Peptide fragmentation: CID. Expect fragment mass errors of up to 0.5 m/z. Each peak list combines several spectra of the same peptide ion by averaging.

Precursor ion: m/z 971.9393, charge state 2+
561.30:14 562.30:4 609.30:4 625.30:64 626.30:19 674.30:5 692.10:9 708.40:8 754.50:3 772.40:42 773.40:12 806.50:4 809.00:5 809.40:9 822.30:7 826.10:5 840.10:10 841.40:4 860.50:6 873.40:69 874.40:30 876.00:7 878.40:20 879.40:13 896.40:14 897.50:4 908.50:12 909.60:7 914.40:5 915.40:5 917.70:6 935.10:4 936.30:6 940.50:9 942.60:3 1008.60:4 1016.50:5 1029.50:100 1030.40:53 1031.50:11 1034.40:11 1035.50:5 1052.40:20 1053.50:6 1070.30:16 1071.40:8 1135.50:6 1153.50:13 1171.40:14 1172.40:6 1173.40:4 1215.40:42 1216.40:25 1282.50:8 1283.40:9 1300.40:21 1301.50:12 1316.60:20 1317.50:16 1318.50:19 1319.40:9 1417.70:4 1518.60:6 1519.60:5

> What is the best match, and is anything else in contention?
TYC(cam)TTTWGVTFPM(ox)FSK (prob. 0.99)

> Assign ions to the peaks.
y5	625.30
y6	772.40
y7	873.40
y9	1029.50
y10	1215.40
y11	1316.60
y12	1417.70
y13	1518.60
y14 2+	840.10
b7	914.40
b9	1070.30
b10	1171.40
b11	1318.50
b5-H2O	609.30
b7-H2O	896.40
b9-H2O	1052.40
b10-H2O	1153.50
y5 isotope	626.30
y6 isotope	773.40
y7 isotope	874.40
b7-H2O isotope	897.50
y9 isotope	1030.40
b9-H2O isotope	1053.50
b9 isotope	1071.40
b10 isotope	1172.40
y10 isotope	1216.40
y11 isotope	1317.50
b11 isotope	1319.40
y13 isotope	1519.60

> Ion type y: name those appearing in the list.
y5, y6, y7, y9, y10, y11, y12, y13 and y14.